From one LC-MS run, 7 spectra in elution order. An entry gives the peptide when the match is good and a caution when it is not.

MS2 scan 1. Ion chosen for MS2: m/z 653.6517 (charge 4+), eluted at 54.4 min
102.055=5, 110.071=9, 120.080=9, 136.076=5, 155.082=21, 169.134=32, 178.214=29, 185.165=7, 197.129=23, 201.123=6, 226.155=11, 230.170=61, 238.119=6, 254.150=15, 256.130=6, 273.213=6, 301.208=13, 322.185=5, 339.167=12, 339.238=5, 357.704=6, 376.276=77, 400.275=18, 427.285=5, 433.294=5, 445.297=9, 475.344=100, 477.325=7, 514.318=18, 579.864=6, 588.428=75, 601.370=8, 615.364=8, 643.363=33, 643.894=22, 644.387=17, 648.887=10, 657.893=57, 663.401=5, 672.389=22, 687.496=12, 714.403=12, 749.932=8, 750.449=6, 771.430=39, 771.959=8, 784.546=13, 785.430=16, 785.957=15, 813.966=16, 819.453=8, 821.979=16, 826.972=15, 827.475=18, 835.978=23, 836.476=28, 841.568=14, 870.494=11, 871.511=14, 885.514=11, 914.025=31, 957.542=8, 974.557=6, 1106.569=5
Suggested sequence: [TMT6plex]-AVNEAGVSK[TMT6plex]PSATVGPVIVK[TMT6plex] as its M+1 isotope [0.99]
Explained intensity: 73% | Observed mass: 2610.578 Da (M+1 peak)
Interpreted peaks:
102.055=5 "imm E", 110.071=9 "?", 120.080=9 "?", 136.076=5 "?", 155.082=21 "int(GP)", 169.134=32 "int(PV-CO)", 178.214=29 "?", 185.165=7 "?", 197.129=23 "int(PV)", 201.123=6 "int(TV)", 226.155=11 "?", 230.170=61 "whole tag", 238.119=6 "int(PSA-H2O)", 254.150=15 "int(VGP)", 256.130=6 "int(PSA)", 273.213=6 "a1", 301.208=13 "b1", 322.185=5 "?", 339.167=12 "?", 339.238=5 "?", 357.704=6 "?", 376.276=77 "y1", 400.275=18 "b2", 427.285=5 "int(SK[TMT6plex]-H2O)", 433.294=5 "?", 445.297=9 "int(SK[TMT6plex])", 475.344=100 "y2", 477.325=7 "?", 514.318=18 "b3", 579.864=6 "?", 588.428=75 "y3", 601.370=8 "?", 615.364=8 "a4", 643.363=33 "b4", 643.894=22 "?", 644.387=17 "?", 648.887=10 "prec-H2O++++", 657.893=57 "b9++", 663.401=5 "?", 672.389=22 "?", 687.496=12 "y4", 714.403=12 "b5", 749.932=8 "b11++", 750.449=6 "?", 771.430=39 "b6", 771.959=8 "?", 784.546=13 "y5", 785.430=16 "?", 785.957=15 "?", 813.966=16 "?", 819.453=8 "?", 821.979=16 "?", 826.972=15 "b13-H2O++", 827.475=18 "b13-NH3++", 835.978=23 "b13++", 836.476=28 "b13++ isotope", 841.568=14 "y6", 870.494=11 "b7", 871.511=14 "?", 885.514=11 "b14++", 914.025=31 "b15++", 957.542=8 "?", 974.557=6 "?", 1106.569=5 "?"

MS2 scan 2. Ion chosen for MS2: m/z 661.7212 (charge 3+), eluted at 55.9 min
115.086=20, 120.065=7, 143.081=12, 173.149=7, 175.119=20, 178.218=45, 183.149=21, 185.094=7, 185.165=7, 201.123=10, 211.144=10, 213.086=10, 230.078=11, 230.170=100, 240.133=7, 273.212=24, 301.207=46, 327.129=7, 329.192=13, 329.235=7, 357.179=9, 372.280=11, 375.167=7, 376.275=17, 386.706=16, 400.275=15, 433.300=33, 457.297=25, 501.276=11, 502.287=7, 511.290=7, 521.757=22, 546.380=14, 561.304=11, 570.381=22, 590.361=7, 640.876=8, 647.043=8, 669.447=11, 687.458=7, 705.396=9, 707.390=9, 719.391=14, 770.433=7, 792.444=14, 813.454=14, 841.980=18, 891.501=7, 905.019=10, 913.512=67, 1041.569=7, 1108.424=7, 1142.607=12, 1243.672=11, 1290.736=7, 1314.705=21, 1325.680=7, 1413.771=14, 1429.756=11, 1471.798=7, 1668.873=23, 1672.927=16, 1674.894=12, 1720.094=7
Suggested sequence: [TMT6plex]-AVGIVATTGVSTEIGK[TMT6plex] + a sodium ion in place of a proton (+21.982 Da) (site open) [0.90]
Observed mass: 1982.142 Da
Interpreted peaks:
115.086=20 "?", 120.065=7 "?", 143.081=12 "?", 173.149=7 "?", 175.119=20 "?", 178.218=45 "?", 183.149=21 "?", 185.094=7 "?", 185.165=7 "?", 201.123=10 "?", 211.144=10 "?", 213.086=10 "?", 230.078=11 "?", 230.170=100 "whole tag", 240.133=7 "?", 273.212=24 "a1", 301.207=46 "b1", 327.129=7 "?", 329.192=13 "?", 329.235=7 "?", 357.179=9 "?", 372.280=11 "a2", 375.167=7 "?", 376.275=17 "y1", 386.706=16 "?", 400.275=15 "b2", 433.300=33 "y2", 457.297=25 "b3", 501.276=11 "?", 502.287=7 "?", 511.290=7 "?", 521.757=22 "?", 546.380=14 "y3", 561.304=11 "?", 570.381=22 "b4", 590.361=7 "?", 640.876=8 "?", 647.043=8 "?", 669.447=11 "b5", 687.458=7 "?", 705.396=9 "?", 707.390=9 "y12++", 719.391=14 "?", 770.433=7 "?", 792.444=14 "y14++", 813.454=14 "?", 841.980=18 "y15++", 891.501=7 "?", 905.019=10 "?", 913.512=67 "?", 1041.569=7 "y8", 1108.424=7 "?", 1142.607=12 "?", 1243.672=11 "y10", 1290.736=7 "?", 1314.705=21 "y11", 1325.680=7 "?", 1413.771=14 "y12", 1429.756=11 "?", 1471.798=7 "?", 1668.873=23 "?", 1672.927=16 "?", 1674.894=12 "?", 1720.094=7 "?"

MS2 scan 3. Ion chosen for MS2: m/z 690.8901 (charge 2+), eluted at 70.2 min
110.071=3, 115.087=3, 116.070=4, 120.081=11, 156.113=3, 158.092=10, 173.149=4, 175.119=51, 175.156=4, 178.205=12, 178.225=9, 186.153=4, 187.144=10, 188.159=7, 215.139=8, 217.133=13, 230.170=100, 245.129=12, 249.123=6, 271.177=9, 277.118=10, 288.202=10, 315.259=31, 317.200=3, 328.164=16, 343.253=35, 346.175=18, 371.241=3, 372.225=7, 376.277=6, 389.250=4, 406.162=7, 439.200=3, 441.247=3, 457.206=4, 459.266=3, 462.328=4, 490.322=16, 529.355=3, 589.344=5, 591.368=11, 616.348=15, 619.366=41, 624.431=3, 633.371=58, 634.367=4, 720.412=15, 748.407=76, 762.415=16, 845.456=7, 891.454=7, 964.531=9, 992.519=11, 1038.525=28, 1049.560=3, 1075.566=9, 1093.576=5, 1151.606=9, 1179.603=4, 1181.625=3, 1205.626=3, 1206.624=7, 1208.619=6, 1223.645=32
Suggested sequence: [TMT6plex]-IFEEPFTIR [0.99]
Precursor error: +0.3 ppm | Explained intensity: 82% | Observed mass: 1379.766 Da
Interpreted peaks:
110.071=3 "?", 115.087=3 "?", 116.070=4 "?", 120.081=11 "imm F", 156.113=3 "?", 158.092=10 "y1-NH3", 173.149=4 "?", 175.119=51 "y1", 175.156=4 "?", 178.205=12 "?", 178.225=9 "?", 186.153=4 "?", 187.144=10 "int(TI-CO)", 188.159=7 "?", 215.139=8 "int(TI)", 217.133=13 "int(PF-CO)", 230.170=100 "whole tag", 245.129=12 "int(PF)", 249.123=6 "int(FT)", 271.177=9 "y2-NH3", 277.118=10 "int(FE)", 288.202=10 "y2", 315.259=31 "a1", 317.200=3 "?", 328.164=16 "int(PFT-H2O)", 343.253=35 "b1", 346.175=18 "int(PFT)", 371.241=3 "y3-H2O", 372.225=7 "y3-NH3", 376.277=6 "?", 389.250=4 "y3", 406.162=7 "int(FEE)", 439.200=3 "?", 441.247=3 "?", 457.206=4 "?", 459.266=3 "?", 462.328=4 "a2", 490.322=16 "b2", 529.355=3 "?", 589.344=5 "?", 591.368=11 "a3", 616.348=15 "y5-NH3", 619.366=41 "b3", 624.431=3 "?", 633.371=58 "y5", 634.367=4 "?", 720.412=15 "a4", 748.407=76 "b4", 762.415=16 "y6", 845.456=7 "b5", 891.454=7 "y7", 964.531=9 "a6", 992.519=11 "b6", 1038.525=28 "y8", 1049.560=3 "?", 1075.566=9 "b7-H2O", 1093.576=5 "b7", 1151.606=9 "?", 1179.603=4 "?", 1181.625=3 "?", 1205.626=3 "?", 1206.624=7 "?", 1208.619=6 "?", 1223.645=32 "?"

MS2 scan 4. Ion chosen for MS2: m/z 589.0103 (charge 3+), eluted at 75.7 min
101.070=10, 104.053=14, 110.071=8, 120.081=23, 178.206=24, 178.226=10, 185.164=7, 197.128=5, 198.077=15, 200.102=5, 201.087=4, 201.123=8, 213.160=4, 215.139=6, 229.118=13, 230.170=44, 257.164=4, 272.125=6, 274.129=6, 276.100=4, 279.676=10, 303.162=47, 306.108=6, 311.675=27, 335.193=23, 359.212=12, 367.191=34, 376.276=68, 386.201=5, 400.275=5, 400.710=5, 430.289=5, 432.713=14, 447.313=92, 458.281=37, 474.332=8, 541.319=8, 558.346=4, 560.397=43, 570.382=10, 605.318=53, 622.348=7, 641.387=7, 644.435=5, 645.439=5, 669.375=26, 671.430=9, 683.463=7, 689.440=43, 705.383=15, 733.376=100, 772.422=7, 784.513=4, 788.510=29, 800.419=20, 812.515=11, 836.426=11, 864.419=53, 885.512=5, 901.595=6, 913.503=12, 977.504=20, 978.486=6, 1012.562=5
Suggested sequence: [TMT6plex]-EVM[Oxidation]QMLVELAK[TMT6plex] [0.90]
Precursor error: +9.0 ppm | Explained intensity: 67% | Observed mass: 1764.009 Da
Interpreted peaks:
101.070=10 "imm Q", 104.053=14 "imm M", 110.071=8 "?", 120.081=23 "?", 178.206=24 "?", 178.226=10 "?", 185.164=7 "int(LV-CO)", 197.128=5 "?", 198.077=15 "?", 200.102=5 "?", 201.087=4 "?", 201.123=8 "int(VE-CO)", 213.160=4 "int(LV)", 215.139=6 "?", 229.118=13 "int(VE)", 230.170=44 "whole tag", 257.164=4 "?", 272.125=6 "?", 274.129=6 "?", 276.100=4 "int(M[Oxidation]Q)", 279.676=10 "?", 303.162=47 "?", 306.108=6 "?", 311.675=27 "?", 335.193=23 "?", 359.212=12 "b1", 367.191=34 "?", 376.276=68 "y1", 386.201=5 "?", 400.275=5 "?", 400.710=5 "?", 430.289=5 "a2", 432.713=14 "?", 447.313=92 "y2", 458.281=37 "b2", 474.332=8 "?", 541.319=8 "b3-CH4SO", 558.346=4 "?", 560.397=43 "y3", 570.382=10 "?", 605.318=53 "b3", 622.348=7 "?", 641.387=7 "?", 644.435=5 "?", 645.439=5 "?", 669.375=26 "b4-CH4SO", 671.430=9 "y4-H2O", 683.463=7 "?", 689.440=43 "y4", 705.383=15 "a4", 733.376=100 "b4", 772.422=7 "?", 784.513=4 "?", 788.510=29 "y5", 800.419=20 "b5-CH4SO", 812.515=11 "?", 836.426=11 "a5", 864.419=53 "b5", 885.512=5 "?", 901.595=6 "y6", 913.503=12 "b6-CH4SO", 977.504=20 "b6", 978.486=6 "?", 1012.562=5 "?"

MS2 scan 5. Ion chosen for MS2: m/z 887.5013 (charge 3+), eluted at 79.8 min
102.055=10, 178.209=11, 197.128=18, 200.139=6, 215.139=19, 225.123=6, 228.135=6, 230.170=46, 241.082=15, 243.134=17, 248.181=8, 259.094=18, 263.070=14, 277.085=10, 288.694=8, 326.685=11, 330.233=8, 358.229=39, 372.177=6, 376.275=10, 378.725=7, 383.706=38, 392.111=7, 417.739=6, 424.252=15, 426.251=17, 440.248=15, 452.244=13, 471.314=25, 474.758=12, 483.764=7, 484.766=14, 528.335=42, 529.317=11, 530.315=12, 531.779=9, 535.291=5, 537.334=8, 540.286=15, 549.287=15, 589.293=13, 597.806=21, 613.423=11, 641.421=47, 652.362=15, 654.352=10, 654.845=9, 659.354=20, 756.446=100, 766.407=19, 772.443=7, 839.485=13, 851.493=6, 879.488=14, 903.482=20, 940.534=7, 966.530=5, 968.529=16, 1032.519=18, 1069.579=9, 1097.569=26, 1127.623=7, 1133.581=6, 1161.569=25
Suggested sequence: [TMT6plex]-GHLDNISNNLLIGAINIEN[Ammonia-loss]GK[TMT6plex] [0.70]
Observed mass: 2659.482 Da
Interpreted peaks:
102.055=10 "imm E", 178.209=11 "?", 197.128=18 "?", 200.139=6 "?", 215.139=19 "?", 225.123=6 "?", 228.135=6 "?", 230.170=46 "whole tag", 241.082=15 "?", 243.134=17 "?", 248.181=8 "?", 259.094=18 "?", 263.070=14 "?", 277.085=10 "?", 288.694=8 "?", 326.685=11 "b4++", 330.233=8 "?", 358.229=39 "?", 372.177=6 "?", 376.275=10 "y1", 378.725=7 "?", 383.706=38 "b5++", 392.111=7 "?", 417.739=6 "?", 424.252=15 "b2", 426.251=17 "?", 440.248=15 "b6++", 452.244=13 "?", 471.314=25 "?", 474.758=12 "b7-H2O++", 483.764=7 "b7++", 484.766=14 "?", 528.335=42 "?", 529.317=11 "?", 530.315=12 "y3", 531.779=9 "b8-H2O++", 535.291=5 "?", 537.334=8 "b3", 540.286=15 "?", 549.287=15 "?", 589.293=13 "b9-NH3++", 597.806=21 "b9++", 613.423=11 "?", 641.421=47 "?", 652.362=15 "b4", 654.352=10 "b10++", 654.845=9 "?", 659.354=20 "y4", 756.446=100 "?", 766.407=19 "b5", 772.443=7 "y5", 839.485=13 "?", 851.493=6 "a6", 879.488=14 "b6", 903.482=20 "?", 940.534=7 "?", 966.530=5 "b7", 968.529=16 "?", 1032.519=18 "?", 1069.579=9 "?", 1097.569=26 "?", 1127.623=7 "y9", 1133.581=6 "?", 1161.569=25 "?"

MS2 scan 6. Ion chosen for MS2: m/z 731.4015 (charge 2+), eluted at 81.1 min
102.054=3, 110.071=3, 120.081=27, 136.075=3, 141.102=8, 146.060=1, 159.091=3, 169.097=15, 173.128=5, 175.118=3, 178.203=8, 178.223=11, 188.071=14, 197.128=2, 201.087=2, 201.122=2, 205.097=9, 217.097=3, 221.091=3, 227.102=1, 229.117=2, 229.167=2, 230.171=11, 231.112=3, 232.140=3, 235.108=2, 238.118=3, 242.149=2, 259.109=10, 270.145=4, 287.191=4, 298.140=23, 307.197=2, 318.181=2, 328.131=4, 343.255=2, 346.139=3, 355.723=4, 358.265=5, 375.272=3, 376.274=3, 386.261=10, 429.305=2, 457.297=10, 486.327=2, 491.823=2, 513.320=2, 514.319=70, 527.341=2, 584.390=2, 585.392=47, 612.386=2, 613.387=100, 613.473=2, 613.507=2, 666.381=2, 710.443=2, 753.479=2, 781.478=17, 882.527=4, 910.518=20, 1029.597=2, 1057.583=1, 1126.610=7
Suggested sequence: [TMT6plex]-GVAGVPAEFSIW [0.99]
Precursor error: +1.2 ppm | Explained intensity: 79% | Observed mass: 1460.788 Da
Interpreted peaks:
102.054=3 "imm E", 110.071=3 "?", 120.081=27 "imm F", 136.075=3 "?", 141.102=8 "int(PA-CO)", 146.060=1 "?", 159.091=3 "imm W", 169.097=15 "int(PA)", 173.128=5 "int(SI-CO)", 175.118=3 "?", 178.203=8 "?", 178.223=11 "?", 188.071=14 "?", 197.128=2 "int(VP)", 201.087=2 "int(AE)", 201.122=2 "int(SI)", 205.097=9 "y1", 217.097=3 "int(FS-H2O)", 221.091=3 "?", 227.102=1 "?", 229.117=2 "?", 229.167=2 "?", 230.171=11 "whole tag", 231.112=3 "?", 232.140=3 "?", 235.108=2 "int(FS)", 238.118=3 "?", 242.149=2 "?", 259.109=10 "?", 270.145=4 "?", 287.191=4 "b1", 298.140=23 "int(PAE)", 307.197=2 "?", 318.181=2 "y2", 328.131=4 "?", 343.255=2 "?", 346.139=3 "?", 355.723=4 "?", 358.265=5 "a2", 375.272=3 "?", 376.274=3 "?", 386.261=10 "b2", 429.305=2 "a3", 457.297=10 "b3", 486.327=2 "a4", 491.823=2 "?", 513.320=2 "?", 514.319=70 "b4", 527.341=2 "?", 584.390=2 "?", 585.392=47 "a5", 612.386=2 "?", 613.387=100 "b5", 613.473=2 "?", 613.507=2 "?", 666.381=2 "?", 710.443=2 "b6", 753.479=2 "a7", 781.478=17 "b7", 882.527=4 "a8", 910.518=20 "b8", 1029.597=2 "a9", 1057.583=1 "b9", 1126.610=7 "b10-H2O"

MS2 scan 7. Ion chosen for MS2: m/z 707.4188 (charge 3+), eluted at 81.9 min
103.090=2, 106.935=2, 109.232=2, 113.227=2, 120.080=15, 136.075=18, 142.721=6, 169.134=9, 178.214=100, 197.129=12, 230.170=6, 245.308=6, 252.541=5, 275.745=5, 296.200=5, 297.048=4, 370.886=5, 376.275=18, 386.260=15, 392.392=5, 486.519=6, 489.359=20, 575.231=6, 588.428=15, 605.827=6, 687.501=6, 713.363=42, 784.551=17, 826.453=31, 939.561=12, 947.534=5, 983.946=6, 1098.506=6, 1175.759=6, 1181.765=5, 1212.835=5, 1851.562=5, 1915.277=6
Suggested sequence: [TMT6plex]-GVPDDLLYSFPVVIK[TMT6plex] [0.99]
Precursor error: +0.5 ppm | Explained intensity: 50% | Observed mass: 2119.235 Da
Interpreted peaks:
103.090=2 "?", 106.935=2 "?", 109.232=2 "?", 113.227=2 "?", 120.080=15 "imm F", 136.075=18 "imm Y", 142.721=6 "?", 169.134=9 "int(VP-CO)", 178.214=100 "?", 197.129=12 "int(VP)", 230.170=6 "whole tag", 245.308=6 "?", 252.541=5 "?", 275.745=5 "?", 296.200=5 "?", 297.048=4 "?", 370.886=5 "?", 376.275=18 "y1", 386.260=15 "b2", 392.392=5 "?", 486.519=6 "?", 489.359=20 "y2", 575.231=6 "?", 588.428=15 "y3", 605.827=6 "?", 687.501=6 "y4", 713.363=42 "b5", 784.551=17 "y5", 826.453=31 "b6", 939.561=12 "?", 947.534=5 "?", 983.946=6 "?", 1098.506=6 "?", 1175.759=6 "?", 1181.765=5 "?", 1212.835=5 "?", 1851.562=5 "?", 1915.277=6 "?"

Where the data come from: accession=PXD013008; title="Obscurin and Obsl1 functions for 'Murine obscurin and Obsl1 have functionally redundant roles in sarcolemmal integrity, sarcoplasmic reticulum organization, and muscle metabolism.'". The biological source of the sample is Mus musculus. Conditions of this sample: run type: fraction series; material: tibialis anterior muscle. Proteins were subjected to digestion with trypsin. Mass spectrometer LTQ Orbitrap Elite, fragmentation HCD.